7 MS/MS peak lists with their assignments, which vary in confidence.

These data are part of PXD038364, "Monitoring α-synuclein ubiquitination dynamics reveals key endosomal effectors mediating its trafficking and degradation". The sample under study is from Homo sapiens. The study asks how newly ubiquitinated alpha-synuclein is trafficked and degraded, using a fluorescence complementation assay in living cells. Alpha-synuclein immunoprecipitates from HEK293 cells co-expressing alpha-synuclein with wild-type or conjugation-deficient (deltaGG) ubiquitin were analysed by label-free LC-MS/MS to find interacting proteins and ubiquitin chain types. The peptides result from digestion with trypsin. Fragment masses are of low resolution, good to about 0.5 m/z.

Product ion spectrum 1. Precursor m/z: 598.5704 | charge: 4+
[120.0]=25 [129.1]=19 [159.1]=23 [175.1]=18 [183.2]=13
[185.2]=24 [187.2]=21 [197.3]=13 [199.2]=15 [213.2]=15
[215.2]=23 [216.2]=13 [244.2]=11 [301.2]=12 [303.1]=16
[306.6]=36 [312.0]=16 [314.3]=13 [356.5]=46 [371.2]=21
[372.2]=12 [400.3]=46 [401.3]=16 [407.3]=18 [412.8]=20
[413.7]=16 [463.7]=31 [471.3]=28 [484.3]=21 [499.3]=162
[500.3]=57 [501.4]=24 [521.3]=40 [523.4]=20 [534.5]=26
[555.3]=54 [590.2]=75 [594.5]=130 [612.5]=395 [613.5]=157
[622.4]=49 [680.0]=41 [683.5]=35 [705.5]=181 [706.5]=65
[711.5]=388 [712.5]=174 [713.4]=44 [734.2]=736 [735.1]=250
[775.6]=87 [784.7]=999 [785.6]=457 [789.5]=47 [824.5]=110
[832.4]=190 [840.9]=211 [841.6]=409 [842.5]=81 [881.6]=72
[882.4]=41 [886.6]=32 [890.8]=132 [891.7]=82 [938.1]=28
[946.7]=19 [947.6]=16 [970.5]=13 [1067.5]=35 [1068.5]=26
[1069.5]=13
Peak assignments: 120.0 Imm-F | 159.1 Imm-W | 356.5 b7++ | 400.3 b4+ | 401.3 b4+ M+1 | 412.8 b8++ | 499.3 b5+ | 500.3 b5+ M+1 | 521.3 y4+ | 534.5 y10++ | 612.5 b6+ or y11++ | 622.4 y5+ | 683.5 a7+ | 705.5 y12++ | 711.5 b7+ or b13++ | 734.2 y13++ | 775.6 y14-H2O++ | 784.7 y14++ | 824.5 b8+ | 840.9 y15++ | 890.8 y16++ | 1067.5 y10+ | 1068.5 y10+ M+1
ID: KGDVVIVLTGWRPGSGFTNTMR
Probability: 99%
Alternatives: nothing close
PTMs: none
Formula: C106H171N31O30S
Explained intensity: 56%
Bonds covered: 10 of 21

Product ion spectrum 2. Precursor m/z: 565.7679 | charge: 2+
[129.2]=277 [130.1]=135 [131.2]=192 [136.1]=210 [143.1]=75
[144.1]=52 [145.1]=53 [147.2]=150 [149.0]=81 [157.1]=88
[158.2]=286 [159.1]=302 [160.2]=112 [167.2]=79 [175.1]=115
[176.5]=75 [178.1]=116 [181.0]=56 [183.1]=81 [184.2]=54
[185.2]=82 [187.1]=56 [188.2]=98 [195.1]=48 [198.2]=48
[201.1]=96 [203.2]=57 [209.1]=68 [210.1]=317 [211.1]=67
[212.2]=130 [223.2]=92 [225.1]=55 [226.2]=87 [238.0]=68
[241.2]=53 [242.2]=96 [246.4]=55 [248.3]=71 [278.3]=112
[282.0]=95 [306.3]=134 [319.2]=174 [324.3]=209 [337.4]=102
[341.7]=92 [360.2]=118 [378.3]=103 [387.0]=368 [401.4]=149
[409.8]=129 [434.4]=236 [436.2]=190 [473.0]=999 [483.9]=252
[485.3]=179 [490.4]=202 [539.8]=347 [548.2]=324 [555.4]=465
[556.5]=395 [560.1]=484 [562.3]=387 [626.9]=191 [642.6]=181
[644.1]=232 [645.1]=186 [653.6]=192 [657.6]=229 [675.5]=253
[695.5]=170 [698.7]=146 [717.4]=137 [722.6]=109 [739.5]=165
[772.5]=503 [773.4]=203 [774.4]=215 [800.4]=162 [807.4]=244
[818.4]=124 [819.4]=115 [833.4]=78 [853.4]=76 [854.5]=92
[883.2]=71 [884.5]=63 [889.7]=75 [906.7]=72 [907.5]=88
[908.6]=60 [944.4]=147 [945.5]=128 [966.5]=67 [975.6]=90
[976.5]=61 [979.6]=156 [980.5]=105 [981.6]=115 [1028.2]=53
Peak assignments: 129.2 y1-H2O+ | 136.1 Imm-Y | 147.2 y1+ | 159.1 a2+ | 187.1 b2+ | 248.3 y2+ | 306.3 b3-H2O+ | 319.2 y3+ | 324.3 b3+ | 473.0 y7++ | 644.1 y5+ | 807.4 y6+ | 883.2 b7+ | 944.4 y7+ | 966.5 b8-H2O+
ID: SVHYC[+125.0477]PATK
Probability: 85%
Alternatives: nothing close

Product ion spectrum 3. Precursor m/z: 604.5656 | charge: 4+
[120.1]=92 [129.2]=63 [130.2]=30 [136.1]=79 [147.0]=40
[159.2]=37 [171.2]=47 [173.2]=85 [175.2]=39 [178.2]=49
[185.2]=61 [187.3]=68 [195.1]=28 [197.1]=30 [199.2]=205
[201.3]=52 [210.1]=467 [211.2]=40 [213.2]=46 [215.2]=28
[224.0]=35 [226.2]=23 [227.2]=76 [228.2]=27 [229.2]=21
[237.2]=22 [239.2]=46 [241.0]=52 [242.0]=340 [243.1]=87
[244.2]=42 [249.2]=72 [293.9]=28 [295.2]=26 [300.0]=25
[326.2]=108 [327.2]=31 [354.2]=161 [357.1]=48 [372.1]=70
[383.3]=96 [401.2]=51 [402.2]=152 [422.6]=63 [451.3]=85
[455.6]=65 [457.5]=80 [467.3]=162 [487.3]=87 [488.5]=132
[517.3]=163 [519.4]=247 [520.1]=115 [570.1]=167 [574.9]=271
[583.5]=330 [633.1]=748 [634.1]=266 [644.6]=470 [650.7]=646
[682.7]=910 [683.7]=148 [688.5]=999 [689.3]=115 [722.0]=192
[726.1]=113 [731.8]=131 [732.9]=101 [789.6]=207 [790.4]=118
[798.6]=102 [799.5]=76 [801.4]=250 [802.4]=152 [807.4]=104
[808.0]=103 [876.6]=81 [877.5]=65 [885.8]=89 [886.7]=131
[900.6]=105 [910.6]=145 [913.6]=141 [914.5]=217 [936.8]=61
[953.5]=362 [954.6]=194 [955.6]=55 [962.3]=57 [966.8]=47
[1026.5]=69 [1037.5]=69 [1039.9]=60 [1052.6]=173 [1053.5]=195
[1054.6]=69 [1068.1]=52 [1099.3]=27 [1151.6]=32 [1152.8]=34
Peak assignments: 120.1 Imm-F | 173.2 y3++ | 175.2 y1+ | 213.2 a2+ | 215.2 y2-NH3+ | 326.2 a3+ | 354.2 b3+ | 401.2 y7++ | 402.2 y4+ | 467.3 b4+ | 488.5 y13+++ | 517.3 y5+ | 519.4 y9++ | 583.5 y10++ | 633.1 y11++ | 650.7 y17+++ | 682.7 y12++ | 688.5 y18+++ | 731.8 y13++ | 789.6 y14++ | 801.4 y7+ | 802.4 y7+ M+1 | 808.0 b14++ | 876.6 b15++ | 900.6 y8+ | 910.6 y16++ | 953.5 b8+ | 954.6 b8+ M+1 | 1037.5 y9+ | 1052.6 b9+ | 1151.6 b10+ | 1152.8 y20++
ID: (pyro)-QEILENKDVVVQHVHFDGLGR
Probability: 99%
Alternatives: nothing close
PTMs: cyclisation to pyroglutamate on the N-terminus
Formula: C107H167N31O33
Explained intensity: 52%
Bonds covered: 17 of 20

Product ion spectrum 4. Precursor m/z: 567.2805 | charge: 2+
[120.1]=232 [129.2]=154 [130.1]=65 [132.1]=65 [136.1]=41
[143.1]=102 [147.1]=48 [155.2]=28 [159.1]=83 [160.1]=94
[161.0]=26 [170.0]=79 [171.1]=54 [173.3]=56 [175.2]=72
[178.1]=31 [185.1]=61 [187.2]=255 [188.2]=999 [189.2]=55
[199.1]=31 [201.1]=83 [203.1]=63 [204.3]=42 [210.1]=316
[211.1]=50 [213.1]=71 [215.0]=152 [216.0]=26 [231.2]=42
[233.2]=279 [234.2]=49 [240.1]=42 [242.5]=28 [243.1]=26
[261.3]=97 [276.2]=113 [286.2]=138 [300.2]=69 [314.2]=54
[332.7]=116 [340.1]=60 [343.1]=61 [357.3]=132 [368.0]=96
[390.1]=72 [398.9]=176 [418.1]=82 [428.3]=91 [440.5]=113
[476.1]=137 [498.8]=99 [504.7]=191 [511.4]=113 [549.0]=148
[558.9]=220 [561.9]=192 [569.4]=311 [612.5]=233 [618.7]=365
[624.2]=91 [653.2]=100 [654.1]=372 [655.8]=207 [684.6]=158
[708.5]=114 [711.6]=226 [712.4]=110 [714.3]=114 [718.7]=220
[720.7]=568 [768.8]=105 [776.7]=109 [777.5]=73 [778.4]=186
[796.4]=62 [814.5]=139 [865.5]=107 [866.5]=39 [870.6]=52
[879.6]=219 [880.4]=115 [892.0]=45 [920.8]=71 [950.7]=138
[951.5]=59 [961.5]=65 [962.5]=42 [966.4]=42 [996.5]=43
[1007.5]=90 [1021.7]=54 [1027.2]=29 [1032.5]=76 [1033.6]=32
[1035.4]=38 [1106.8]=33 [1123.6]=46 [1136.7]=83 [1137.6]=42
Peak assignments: nothing assigned
ID: no reliable match

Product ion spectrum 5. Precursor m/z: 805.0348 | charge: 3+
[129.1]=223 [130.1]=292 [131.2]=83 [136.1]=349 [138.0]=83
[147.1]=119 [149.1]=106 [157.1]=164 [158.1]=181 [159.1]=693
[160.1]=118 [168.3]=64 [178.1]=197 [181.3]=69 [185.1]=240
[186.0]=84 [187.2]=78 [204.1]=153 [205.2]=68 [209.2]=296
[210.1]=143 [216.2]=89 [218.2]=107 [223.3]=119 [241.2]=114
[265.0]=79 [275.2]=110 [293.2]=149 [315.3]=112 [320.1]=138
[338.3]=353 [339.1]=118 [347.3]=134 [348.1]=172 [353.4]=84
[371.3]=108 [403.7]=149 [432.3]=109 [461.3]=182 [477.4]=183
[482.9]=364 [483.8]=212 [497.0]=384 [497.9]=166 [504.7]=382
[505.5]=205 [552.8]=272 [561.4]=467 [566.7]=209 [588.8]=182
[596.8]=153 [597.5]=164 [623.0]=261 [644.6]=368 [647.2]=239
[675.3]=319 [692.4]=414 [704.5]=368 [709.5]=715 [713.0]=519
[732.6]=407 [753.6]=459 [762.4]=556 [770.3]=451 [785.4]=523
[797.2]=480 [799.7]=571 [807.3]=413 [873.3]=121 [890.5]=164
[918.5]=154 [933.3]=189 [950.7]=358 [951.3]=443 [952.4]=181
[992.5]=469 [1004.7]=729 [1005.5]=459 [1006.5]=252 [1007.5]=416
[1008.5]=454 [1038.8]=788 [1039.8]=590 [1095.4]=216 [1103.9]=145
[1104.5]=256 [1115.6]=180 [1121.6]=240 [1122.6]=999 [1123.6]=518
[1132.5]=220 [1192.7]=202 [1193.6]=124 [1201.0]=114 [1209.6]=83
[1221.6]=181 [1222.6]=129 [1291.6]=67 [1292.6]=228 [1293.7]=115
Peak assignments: 130.1 y1-NH3+ | 147.1 y1+ | 159.1 Imm-W | 181.3 a2+ | 209.2 b2+ | 218.2 b4++ | 275.2 y2+ | 320.1 b3-H2O+ | 338.3 b3+ | 403.7 b7++ | 497.0 b8++ | 561.4 b9++ | 596.8 b10++ | 647.2 y12++ | 692.4 b6+ | 732.6 b13++ | 890.5 b16++ | 950.7 y8+ | 992.5 b8+ | 1007.5 y9+ | 1038.8 y18++ | 1104.5 b9-NH3+ or y10-H2O+ | 1121.6 b9+ | 1122.6 y10+ | 1123.6 y10+ M+1 | 1192.7 b10+ | 1193.6 b10+ M+1 | 1221.6 y11+ | 1222.6 y11+ M+1 | 1291.6 b11+ | 1292.6 y12+ | 1293.7 y12+ M+1
ID: HAEPEQNWEAVDGSQTETEKK
Probability: 99%
Alternatives: nothing close
PTMs: none
Formula: C101H153N29O40
Explained intensity: 36%
Bonds covered: 14 of 20

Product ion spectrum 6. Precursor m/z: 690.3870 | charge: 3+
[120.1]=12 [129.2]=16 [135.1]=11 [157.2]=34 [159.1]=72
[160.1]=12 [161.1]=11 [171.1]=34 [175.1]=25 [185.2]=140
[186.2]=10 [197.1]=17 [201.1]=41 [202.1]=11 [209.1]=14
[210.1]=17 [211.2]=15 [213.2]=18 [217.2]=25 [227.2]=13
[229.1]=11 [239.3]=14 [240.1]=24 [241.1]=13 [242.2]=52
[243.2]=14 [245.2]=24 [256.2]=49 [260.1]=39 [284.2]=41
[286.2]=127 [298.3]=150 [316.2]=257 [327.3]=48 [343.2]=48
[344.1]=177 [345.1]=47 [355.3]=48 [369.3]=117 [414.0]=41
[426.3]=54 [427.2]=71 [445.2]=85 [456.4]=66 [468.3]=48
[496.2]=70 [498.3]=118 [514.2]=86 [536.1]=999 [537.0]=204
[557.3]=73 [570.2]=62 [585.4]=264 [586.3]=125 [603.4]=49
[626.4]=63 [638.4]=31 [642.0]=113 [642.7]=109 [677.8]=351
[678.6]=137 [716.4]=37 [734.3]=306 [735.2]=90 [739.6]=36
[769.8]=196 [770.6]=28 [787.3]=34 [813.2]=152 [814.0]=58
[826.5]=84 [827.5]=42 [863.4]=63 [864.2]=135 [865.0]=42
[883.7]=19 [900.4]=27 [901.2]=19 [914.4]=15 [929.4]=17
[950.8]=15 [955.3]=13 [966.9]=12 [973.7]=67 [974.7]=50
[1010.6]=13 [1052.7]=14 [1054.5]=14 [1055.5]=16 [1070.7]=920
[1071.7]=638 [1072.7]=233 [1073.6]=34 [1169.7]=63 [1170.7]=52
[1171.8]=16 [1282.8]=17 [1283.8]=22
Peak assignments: 157.2 y1-H2O+ | 175.1 y1+ | 316.2 a2+ | 344.1 b2+ | 414.0 y7++ | 427.2 b3-H2O+ | 445.2 b3+ | 498.3 y4+ | 514.2 b4-H2O+ | 536.1 y9++ | 585.4 y10++ | 603.4 b5+ | 626.4 y5+ | 642.0 y11++ | 677.8 y12++ | 716.4 b6+ | 734.3 y13++ | 739.6 y6+ | 769.8 y14++ | 787.3 b7+ | 813.2 y15++ | 826.5 y7+ | 827.5 y7+ M+1 | 900.4 b8+ | 901.2 b8+ M+1 | 973.7 y8+ | 974.7 y8+ M+1 | 1070.7 y9+ | 1071.7 y9+ M+1 | 1169.7 y10+ | 1170.7 y10+ M+1
ID: DC[+125.0477]TSALALVPFSIKPLLR
Probability: 90%
Alternatives: nothing close

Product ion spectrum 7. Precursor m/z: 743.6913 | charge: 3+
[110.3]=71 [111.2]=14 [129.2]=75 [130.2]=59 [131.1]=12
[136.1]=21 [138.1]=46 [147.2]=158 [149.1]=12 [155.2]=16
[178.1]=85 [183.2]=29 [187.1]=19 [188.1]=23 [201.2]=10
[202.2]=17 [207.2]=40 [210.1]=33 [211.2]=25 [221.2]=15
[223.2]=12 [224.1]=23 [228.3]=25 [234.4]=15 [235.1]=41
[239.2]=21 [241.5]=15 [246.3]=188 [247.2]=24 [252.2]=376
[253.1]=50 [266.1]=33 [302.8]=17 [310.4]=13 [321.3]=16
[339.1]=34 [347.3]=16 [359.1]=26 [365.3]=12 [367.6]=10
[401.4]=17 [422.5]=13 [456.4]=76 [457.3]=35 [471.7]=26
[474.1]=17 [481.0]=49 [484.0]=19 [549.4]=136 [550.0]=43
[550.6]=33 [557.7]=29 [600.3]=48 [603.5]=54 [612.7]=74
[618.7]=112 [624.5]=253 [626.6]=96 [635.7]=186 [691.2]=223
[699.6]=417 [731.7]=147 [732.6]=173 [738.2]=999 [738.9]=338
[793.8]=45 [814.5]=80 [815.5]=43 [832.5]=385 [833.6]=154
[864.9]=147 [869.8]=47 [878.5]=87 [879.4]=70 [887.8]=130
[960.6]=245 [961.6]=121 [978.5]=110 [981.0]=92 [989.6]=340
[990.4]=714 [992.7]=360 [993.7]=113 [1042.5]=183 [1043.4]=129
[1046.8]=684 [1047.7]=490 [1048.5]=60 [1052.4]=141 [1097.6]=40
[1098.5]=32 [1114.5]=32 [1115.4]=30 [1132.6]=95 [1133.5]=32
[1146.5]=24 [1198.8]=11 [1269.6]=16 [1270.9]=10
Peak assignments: 129.2 y1-H2O+ | 136.1 Imm-Y | 147.2 y1+ | 224.1 a2+ | 228.3 y2-H2O+ | 235.1 b2-NH3+ | 246.3 y2+ | 252.2 b2+ | 339.1 b3+ | 456.4 y4+ | 549.4 y10++ | 624.5 b16+++ | 635.7 y12++ or b10++ | 699.6 b11++ | 731.7 y7+ | 738.2 parent-H2O+++ | 832.5 y8+ | 833.6 y8+ M+1 | 864.9 y15++ | 878.5 b15-H2O++ | 887.8 b15++ | 960.6 y9+ or b7+ | 989.6 y17++ | 992.7 b17++ | 1046.8 y18++ | 1097.6 y10+ | 1098.5 y10+ M+1 | 1114.5 b9-H2O+ | 1132.6 b9+ | 1133.5 b9+ M+1 | 1198.8 y11+ | 1269.6 b10+
ID: HNSYTC[+125.0477]EATHKTSTSPIVK
Probability: 90%
Alternatives: nothing close